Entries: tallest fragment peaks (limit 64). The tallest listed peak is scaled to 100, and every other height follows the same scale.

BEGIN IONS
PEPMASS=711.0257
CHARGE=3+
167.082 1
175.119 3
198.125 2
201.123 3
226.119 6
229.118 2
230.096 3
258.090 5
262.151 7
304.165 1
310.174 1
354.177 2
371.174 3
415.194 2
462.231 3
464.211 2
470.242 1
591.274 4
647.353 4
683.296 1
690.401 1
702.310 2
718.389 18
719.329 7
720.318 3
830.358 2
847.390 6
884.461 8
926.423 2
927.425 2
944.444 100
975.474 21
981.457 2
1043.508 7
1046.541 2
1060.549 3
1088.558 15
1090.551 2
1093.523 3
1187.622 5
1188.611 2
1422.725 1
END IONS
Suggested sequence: KLGANYAPC[Carbamidomethyl]IVPQQEAESR
Estimated confidence: 0.99
PTMs: carbamidomethylation on C9; Molecular formula: C91H147N27O30S; Theoretical neutral mass: 2130.0528 Da; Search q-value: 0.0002; Residues whose order the peaks leave open: K1-Y6, P8-C9, A16-E17
Fragment matches:
175.119,y1
262.151,y2
462.231,y4
591.274,y5
719.329,y6
847.390,y7
944.444,y8
1043.508,y9
647.353,b6
718.389,b7
975.474,b9
1088.558,b10
1187.622,b11
702.310,y6-NH3
830.358,y7-NH3
415.194,y7-H2O 2+
927.425,y8-NH3
464.211,y8-NH3 2+
198.125,int PQ-CO
226.119,int PQ
230.096,int PC[Carbamidomethyl]-CO
258.090,int PC[Carbamidomethyl]
354.177,int PQQ
371.174,int PC[Carbamidomethyl]I
470.242,int PC[Carbamidomethyl]IV
683.296,int PQQEAE

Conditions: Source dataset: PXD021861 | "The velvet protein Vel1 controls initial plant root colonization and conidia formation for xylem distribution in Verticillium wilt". Taxon: Verticillium dahliae JR2. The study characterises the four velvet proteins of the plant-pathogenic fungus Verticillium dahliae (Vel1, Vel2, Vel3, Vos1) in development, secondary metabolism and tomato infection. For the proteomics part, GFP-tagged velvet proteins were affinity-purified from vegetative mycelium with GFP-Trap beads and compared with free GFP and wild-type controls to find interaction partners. Conditions of this sample: strain: JR2; material: mycelium; medium: potato dextrose medium; time: 72 h growth; extract: GFP-Trap affinity pull-down. The digestion used trypsin. The instrument was Q Exactive HF. Fragments with a clear isotope pattern were recalculated as singly charged ions.